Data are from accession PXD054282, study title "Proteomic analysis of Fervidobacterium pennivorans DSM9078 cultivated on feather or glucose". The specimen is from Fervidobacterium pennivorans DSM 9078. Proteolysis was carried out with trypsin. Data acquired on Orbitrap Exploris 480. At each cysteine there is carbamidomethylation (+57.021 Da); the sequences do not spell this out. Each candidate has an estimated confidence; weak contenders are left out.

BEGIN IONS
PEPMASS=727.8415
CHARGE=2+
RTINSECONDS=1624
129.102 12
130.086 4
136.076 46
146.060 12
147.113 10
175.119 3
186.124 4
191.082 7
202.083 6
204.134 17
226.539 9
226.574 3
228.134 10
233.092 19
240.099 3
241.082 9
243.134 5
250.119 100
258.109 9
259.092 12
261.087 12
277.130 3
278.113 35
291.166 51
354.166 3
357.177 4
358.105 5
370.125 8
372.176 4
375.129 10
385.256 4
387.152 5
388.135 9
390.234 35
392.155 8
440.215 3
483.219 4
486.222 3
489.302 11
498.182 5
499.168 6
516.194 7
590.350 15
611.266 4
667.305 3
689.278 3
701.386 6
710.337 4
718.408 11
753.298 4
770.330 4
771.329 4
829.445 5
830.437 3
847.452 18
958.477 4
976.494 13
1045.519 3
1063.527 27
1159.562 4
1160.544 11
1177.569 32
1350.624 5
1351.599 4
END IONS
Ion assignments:
ion	m/z
y1	147.113
y2	204.134
y3	291.166
y4	390.234
y5	489.302
y6	590.350
y7	718.408
y8	847.452
y9	976.494
y10	1063.527
y11	1177.569
b2	278.113
b3	392.155
y1-H2O	129.102
y1-NH3	130.086
y2-H2O	186.124
y7-NH3	701.386
y8-H2O	829.445
y9-H2O	958.477
y10-H2O	1045.519
y11-H2O	1159.562
y11-NH3	1160.544
b2-NH3	261.087
b3-NH3	375.129
a2	250.119
int(NS)	202.083
int(EQ-H2O)	240.099
int(EE-H2O)	241.082
int(EQ)	258.109
int(EE)	259.092
int(EEQ)	387.152
imm. Y	136.076
Rank 1: NYNSEEQTVVSGK - high, 99%
Modified residues: none
Formula: C60H95N17O25
Calculated mass: 1453.6685 Da
Precursor error: -0.0 ppm
Matched intensity: 76%
Bond coverage: 11 of 12
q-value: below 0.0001
Protein: Malonyl CoA-acyl carrier protein transacylase (Ferpe_0888, H9UBV7)
Residues: 153-165
Organism: Fervidobacterium pennivorans
Neutral mass: 1453.668 Da
Order taken from the database: N1-Y2